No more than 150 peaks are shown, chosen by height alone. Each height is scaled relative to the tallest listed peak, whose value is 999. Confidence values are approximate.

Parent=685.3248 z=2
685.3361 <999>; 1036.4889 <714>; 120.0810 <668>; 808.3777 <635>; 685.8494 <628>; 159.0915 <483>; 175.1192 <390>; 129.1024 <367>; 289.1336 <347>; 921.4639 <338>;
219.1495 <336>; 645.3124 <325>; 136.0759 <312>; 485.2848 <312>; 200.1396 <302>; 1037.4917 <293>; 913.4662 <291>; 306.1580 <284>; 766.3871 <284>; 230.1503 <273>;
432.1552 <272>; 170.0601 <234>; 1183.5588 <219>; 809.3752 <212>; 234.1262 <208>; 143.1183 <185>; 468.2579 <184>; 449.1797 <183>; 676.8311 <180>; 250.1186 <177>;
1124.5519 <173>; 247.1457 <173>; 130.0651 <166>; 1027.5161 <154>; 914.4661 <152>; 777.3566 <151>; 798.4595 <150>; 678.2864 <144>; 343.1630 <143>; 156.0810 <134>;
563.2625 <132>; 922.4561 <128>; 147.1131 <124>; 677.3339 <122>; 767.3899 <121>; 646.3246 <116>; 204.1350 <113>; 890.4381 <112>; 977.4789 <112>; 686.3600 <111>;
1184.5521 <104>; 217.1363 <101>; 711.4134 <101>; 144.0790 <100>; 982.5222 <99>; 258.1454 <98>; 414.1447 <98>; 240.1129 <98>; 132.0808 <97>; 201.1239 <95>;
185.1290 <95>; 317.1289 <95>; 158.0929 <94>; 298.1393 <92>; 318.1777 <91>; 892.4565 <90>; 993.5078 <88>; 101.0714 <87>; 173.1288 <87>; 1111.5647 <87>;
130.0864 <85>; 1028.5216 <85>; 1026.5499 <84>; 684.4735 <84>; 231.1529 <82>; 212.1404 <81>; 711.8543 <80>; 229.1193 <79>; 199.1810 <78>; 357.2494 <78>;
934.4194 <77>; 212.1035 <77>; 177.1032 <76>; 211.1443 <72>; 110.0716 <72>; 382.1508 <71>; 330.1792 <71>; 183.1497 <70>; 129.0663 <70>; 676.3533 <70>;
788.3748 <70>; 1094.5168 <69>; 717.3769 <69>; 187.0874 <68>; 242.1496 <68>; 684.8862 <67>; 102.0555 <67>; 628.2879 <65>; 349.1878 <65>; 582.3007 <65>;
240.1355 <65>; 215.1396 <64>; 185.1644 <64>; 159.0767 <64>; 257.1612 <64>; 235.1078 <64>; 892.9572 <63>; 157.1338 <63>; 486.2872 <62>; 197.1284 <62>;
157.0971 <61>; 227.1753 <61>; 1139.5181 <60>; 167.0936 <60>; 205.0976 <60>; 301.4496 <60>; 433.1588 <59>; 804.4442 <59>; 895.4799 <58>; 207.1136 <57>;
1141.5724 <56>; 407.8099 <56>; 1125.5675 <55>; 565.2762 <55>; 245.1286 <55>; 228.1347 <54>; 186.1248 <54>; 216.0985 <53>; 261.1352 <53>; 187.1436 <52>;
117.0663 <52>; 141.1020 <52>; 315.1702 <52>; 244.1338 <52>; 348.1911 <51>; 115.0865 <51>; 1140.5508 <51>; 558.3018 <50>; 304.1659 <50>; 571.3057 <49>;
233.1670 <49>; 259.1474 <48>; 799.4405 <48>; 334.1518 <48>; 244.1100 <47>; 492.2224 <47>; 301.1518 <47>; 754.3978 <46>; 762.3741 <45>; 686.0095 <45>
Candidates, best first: {"WFDIYC[Carbamidomethyl]PNVR": "99%"}
Formula: C64H88N16O16S
Monoisotopic mass: 1368.6285 Da
Error: +4.8 ppm
Matched intensity: 30%
Bond coverage: 7 of 9
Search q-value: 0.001
Protein match: UDP-GlcNAc:betaGal beta-1,3-N-acetylglucosaminyltransferase 7 (B3GNT7, A0A9L0TIB7)
Location: 337-346
Protein's organism: Equus caballus
Residues the ladder does not order: P7-V9
Interpreted peaks: F immonium 120.0810; Y immonium 136.0759; y1-NH3 158.0929; W immonium 159.0915; y1 175.1192; y2-NH3 257.1612; a2 306.1580; b2 334.1518; b3 449.1797; y4-NH3 468.2579; y4 485.2848; y4 M+1 486.2872; y5-NH3 628.2879; y5 645.3124; y6 808.3777; y6 M+1 809.3752; y7 921.4639; y8 1036.4889; y8 M+1 1037.4917; y9 1183.5588; y9 M+1 1184.5521

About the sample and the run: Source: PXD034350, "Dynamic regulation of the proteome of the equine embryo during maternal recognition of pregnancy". Source organism: Equus caballus. The sample: material: embryo (conceptus). The sample was digested using trypsin. Spectra were recorded on Q Exactive HF using HCD fragmentation.